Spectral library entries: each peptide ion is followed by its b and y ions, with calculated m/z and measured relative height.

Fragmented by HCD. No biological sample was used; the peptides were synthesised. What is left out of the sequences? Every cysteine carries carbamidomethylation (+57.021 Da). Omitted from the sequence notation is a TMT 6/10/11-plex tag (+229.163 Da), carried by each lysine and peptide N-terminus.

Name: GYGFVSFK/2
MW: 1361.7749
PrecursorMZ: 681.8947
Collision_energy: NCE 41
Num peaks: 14
287.192 57 b1
376.276 53 y1
450.255 34 b2
507.276 63 b3
523.344 31 y2
610.376 58 y3
654.345 100 b4
709.445 23 y4
753.413 39 b5
840.445 27 b6
856.513 7 y5
913.534 12 y6
987.514 4 b7
1076.598 5 y7

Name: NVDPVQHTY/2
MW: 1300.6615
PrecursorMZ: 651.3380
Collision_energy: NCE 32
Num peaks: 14
182.081 2 y1
283.129 5 y2
344.213 7 b1
420.188 12 y3
443.282 9 b2
510.277 12 b7++
548.246 2 y4
558.308 100 b3
560.801 13 b8++
655.361 16 b4
744.367 7 y6
754.430 40 b5
882.488 62 b6
1019.547 2 b7

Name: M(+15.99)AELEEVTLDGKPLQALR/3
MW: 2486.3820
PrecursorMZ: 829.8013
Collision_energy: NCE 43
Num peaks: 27
175.119 40 y1
288.203 6 y2
359.240 11 y3
377.206 7 b1
487.299 8 y4
527.850 3 y7++
556.361 100 y8++
577.285 11 b3
600.383 3 y5
613.875 7 y9++
670.417 6 y10++
690.369 7 b4
697.436 42 y6
720.940 4 y11++
770.475 7 y12++
819.412 6 b5
834.996 3 y13++
899.517 4 y14++
948.455 9 b6
956.059 4 y15++
1020.581 3 y16++
1056.099 7 y17++
1111.715 34 y8
1226.742 12 y9
1339.826 8 y10
1440.874 11 y11
1539.942 4 y12

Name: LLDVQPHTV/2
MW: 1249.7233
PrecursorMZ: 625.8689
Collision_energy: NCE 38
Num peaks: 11
110.071 16 immonium H
219.134 5 y2
343.254 17 b1
356.193 9 y3
453.246 14 y4
456.338 10 b2
516.806 10 b7++
567.329 9 b8++
571.365 100 b3
670.434 47 b4
798.492 73 b5

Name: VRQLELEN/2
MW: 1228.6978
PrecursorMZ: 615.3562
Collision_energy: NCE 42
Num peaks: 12
133.061 28 y1
262.103 4 y2
329.239 9 b1
363.745 10 b4++
428.266 100 b5++
484.808 21 b6++
549.329 32 b7++
613.398 5 b3
726.482 5 b4
855.525 33 b5
968.609 5 b6
1097.652 2 b7

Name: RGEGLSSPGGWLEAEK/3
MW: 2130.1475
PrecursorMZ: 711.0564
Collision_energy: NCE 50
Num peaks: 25
193.639 4 b1++
286.671 14 b3++
315.182 23 b4++
371.724 9 b5++
376.276 100 y1
386.271 30 b1
415.240 14 b6++
443.293 4 b2
458.756 14 b7++
505.318 39 y2
507.283 3 b8++
535.793 14 b9++
564.304 7 b10++
572.335 22 b3
576.355 52 y3
629.357 21 b4
657.344 2 b11++
705.398 33 y4
742.441 10 b5
818.482 11 y5
829.473 13 b6
916.505 12 b7
1013.558 3 b8
1070.579 13 b9
1127.601 15 b10

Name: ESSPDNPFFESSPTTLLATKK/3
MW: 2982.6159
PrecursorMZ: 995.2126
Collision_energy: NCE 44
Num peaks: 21
359.213 31 b1
376.276 22 y1
446.245 28 b2
453.313 1 y4++
509.855 1 y5++
533.277 58 b3
630.330 1 b4
715.971 1 y9++
733.534 11 y2
745.357 86 b5
834.581 12 y3
859.399 100 b6
905.618 15 y4
956.452 5 b7
1018.703 8 y5
1103.521 6 b8
1131.786 3 y6
1232.834 2 y7
1250.589 1 b9
1379.632 1 b10
1430.935 2 y9

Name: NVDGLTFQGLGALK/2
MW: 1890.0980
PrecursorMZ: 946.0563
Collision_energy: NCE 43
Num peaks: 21
344.213 100 b1
376.276 66 y1
443.282 23 b2
489.360 25 y2
558.308 73 b3
560.397 10 y3
615.330 35 b4
617.418 24 y4
728.414 22 b5
730.502 5 y5
787.524 16 y6
829.462 15 b6
915.582 4 y7
976.530 6 b7
1062.651 4 y8
1104.589 6 b8
1161.610 5 b9
1163.699 3 y9
1274.694 2 b10
1331.716 2 b11
1333.804 2 y11

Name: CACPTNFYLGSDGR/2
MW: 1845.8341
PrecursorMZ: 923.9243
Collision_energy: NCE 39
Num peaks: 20
175.119 24 y1
232.140 100 y2
347.167 3 y3
390.201 52 b1
434.199 2 y4
461.238 30 b2
491.221 11 y5
604.305 10 y6
621.269 47 b3
718.321 2 b4
767.368 7 y7
819.369 8 b5
914.437 9 y8
933.412 22 b6
1028.480 4 y9
1080.480 14 b7
1226.580 14 y11
1243.544 5 b8
1386.611 3 y12
1457.648 5 y13

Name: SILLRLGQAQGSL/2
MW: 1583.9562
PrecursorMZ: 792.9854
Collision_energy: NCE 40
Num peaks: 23
132.102 16 y1
219.134 17 y2
276.155 3 y3
317.202 71 b1
404.214 9 y4
430.286 59 b2
463.323 3 b6++
491.834 8 b7++
543.370 100 b3
555.863 38 b8++
591.382 9 b9++
655.411 37 b10++
656.454 46 b4
683.922 17 b11++
727.438 16 b12++
812.556 8 b5
929.516 17 y9
982.661 13 b7
1042.600 27 y10
1110.720 7 b8
1155.684 26 y11
1181.757 9 b9
1268.769 21 y12

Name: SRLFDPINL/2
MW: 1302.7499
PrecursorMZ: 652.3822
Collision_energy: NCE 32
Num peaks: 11
246.145 9 y2
367.232 1 b4++
424.745 100 b5++
456.282 11 y4
473.271 6 b6++
529.813 15 b7++
586.835 22 b8++
733.456 1 b4
831.461 7 y7
848.483 20 b5
1058.620 5 b7